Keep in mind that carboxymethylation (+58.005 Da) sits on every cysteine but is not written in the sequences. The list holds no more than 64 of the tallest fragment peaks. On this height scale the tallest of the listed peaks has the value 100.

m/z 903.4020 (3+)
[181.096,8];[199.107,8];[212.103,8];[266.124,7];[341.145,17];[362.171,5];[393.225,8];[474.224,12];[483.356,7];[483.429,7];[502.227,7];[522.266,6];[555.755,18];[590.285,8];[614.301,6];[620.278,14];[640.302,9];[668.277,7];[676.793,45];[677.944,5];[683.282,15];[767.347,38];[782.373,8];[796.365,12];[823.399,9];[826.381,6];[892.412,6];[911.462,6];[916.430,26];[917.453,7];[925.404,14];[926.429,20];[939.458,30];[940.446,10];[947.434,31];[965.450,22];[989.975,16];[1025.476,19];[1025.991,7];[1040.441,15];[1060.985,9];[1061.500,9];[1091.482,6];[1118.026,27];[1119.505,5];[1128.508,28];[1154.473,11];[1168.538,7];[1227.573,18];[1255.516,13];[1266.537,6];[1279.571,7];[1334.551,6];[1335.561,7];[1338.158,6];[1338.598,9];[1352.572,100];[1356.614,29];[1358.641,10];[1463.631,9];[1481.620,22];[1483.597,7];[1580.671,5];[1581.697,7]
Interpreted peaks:
* 181.096 = PT-H2O internal
* 199.107 = PT internal
* 266.124 = b2
* 362.171 = PTY internal
* 393.225 = y3
* 474.224 = b8-H2O^2+
* 502.227 = PQEF internal
* 522.266 = y4
* 555.755 = b9-H2O^2+
* 590.285 = PTYVE internal
* 614.301 = b10^2+
* 620.278 = b5
* 668.277 = y11-NH3^2+
* 676.793 = y11^2+
* 683.282 = y5
* 767.347 = b6
* 796.365 = y6
* 826.381 = b14-NH3^2+
* 892.412 = b15^2+
* 925.404 = y7
* 947.434 = b8-H2O
* 965.450 = b8
* 1040.441 = y8
* 1128.508 = b9
* 1154.473 = y9
* 1227.573 = b10
* 1255.516 = y10
* 1334.551 = y11-H2O
* 1335.561 = y11-NH3
* 1338.598 = b11-H2O
* 1352.572 = y11
* 1356.614 = b11
* 1463.631 = y12-H2O
* 1481.620 = y12
* 1580.671 = y13
Call: HQPQEFPTYVEPTNDEICEAFR (99%)
Modifications: only the fixed ones
Monoisotopic mass: 2707.1860 Da
Bond coverage: 15 of 21

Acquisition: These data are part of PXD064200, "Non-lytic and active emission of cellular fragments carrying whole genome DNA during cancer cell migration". Derived from Mus musculus. Enzyme: trypsin. Instrument for these spectra: Orbitrap Fusion.